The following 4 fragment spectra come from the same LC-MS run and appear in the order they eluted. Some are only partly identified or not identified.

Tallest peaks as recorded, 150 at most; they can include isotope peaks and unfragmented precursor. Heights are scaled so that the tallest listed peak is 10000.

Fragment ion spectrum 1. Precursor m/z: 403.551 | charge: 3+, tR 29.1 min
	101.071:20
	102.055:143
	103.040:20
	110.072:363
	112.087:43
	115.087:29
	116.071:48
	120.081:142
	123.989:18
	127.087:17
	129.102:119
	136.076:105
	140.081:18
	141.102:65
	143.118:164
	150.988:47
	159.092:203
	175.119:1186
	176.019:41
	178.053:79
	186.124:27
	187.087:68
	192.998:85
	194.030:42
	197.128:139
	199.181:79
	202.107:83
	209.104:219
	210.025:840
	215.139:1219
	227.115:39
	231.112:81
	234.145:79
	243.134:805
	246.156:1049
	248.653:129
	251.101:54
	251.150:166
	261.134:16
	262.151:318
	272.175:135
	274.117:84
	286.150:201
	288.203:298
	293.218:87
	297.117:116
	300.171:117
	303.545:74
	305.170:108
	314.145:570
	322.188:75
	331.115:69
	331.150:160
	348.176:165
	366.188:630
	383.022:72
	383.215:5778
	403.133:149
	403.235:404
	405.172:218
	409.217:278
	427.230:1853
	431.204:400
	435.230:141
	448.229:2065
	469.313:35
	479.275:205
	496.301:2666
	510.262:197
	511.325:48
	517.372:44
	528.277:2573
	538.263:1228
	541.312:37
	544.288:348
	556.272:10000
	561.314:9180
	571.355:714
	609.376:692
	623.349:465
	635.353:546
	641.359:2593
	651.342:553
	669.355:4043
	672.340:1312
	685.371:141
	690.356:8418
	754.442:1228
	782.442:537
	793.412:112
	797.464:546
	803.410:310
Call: TLFGAAERTSR (50%)
Marked peaks:
175.119: y1
262.151: y2
215.139: b2
251.150: y4-H2O(2+)
197.128: b2-H2O
672.340: b7-H2O
102.055: immonium E
112.087: immonium R-NH3
120.081: immonium F

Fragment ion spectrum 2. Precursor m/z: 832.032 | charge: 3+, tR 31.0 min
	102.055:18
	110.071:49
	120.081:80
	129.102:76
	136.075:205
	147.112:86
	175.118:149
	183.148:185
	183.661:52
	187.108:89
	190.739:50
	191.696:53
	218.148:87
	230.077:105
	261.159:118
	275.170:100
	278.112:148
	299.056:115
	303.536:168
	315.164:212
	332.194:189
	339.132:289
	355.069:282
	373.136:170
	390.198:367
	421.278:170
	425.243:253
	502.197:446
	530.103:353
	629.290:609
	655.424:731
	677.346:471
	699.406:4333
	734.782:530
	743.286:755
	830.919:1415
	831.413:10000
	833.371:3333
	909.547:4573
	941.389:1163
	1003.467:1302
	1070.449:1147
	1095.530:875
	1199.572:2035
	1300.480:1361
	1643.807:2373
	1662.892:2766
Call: no confident match

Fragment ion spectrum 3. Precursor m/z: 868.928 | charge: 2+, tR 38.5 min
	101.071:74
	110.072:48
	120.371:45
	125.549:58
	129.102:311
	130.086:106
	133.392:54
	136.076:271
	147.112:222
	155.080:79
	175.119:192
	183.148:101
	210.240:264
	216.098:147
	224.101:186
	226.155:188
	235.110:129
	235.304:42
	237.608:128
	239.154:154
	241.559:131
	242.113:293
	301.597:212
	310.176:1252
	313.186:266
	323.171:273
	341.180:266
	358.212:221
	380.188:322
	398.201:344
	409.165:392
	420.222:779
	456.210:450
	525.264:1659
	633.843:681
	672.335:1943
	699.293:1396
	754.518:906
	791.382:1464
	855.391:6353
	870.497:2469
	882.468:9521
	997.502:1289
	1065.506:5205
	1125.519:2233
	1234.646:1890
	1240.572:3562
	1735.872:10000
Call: unidentified

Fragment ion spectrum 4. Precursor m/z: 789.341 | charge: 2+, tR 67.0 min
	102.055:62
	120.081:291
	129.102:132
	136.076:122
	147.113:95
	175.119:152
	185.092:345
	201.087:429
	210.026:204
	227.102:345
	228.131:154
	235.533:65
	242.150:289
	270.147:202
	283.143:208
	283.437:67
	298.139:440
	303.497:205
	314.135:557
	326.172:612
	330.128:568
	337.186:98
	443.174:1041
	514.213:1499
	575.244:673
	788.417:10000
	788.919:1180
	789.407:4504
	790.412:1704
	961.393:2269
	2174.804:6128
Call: no confident match

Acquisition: The sample was sourced from Chlamydomonas reinhardtii. Sample details: material: cells, membrane-enriched pellet; treatment: control (UV-B blocked); time: 16 h; medium: High Salt Medium. Proteins were proteolysed with trypsin. The instrument was Q Exactive HF.